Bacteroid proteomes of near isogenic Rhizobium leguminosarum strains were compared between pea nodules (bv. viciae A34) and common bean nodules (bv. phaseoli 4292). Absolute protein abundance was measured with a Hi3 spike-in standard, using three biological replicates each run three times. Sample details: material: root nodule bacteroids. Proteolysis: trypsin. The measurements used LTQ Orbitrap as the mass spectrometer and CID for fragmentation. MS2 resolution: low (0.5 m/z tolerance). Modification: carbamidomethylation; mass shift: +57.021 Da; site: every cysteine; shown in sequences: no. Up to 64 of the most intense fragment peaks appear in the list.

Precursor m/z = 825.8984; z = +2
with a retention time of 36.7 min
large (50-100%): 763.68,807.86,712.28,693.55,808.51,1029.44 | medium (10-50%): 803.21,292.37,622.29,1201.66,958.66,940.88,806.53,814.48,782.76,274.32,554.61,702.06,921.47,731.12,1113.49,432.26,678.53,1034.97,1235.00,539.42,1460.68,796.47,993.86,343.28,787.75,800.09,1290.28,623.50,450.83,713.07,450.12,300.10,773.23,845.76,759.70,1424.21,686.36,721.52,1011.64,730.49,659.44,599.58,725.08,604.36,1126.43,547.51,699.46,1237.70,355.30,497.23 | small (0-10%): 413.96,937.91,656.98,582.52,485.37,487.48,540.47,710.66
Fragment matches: 292.37 -> y3; 300.10 -> b3; 432.26 -> y5-H2O; 450.12 -> y5; 487.48 -> a5; 497.23 -> b5-H2O; 599.58 -> b6-NH3; 604.36 -> y7-H2O; 622.29 -> y7; 693.55 -> y8; 712.28 -> y15++ or b7-H2O; 730.49 -> b7; 731.12 -> b15++; 806.53 -> y9; 921.47 -> y10; 958.66 -> b9; 1011.64 -> b10-H2O; 1029.44 -> b10; 1201.66 -> b12; 1460.68 -> b15
Candidates:
  EVASKTNDIAGDGTTTA (95%)
Share of listed intensity explained: 38%
Termini: one end was not made by the enzyme
Order not shown by the fragments: E1-A3, S4-N7, G11-D12, G13-T14, T16-A17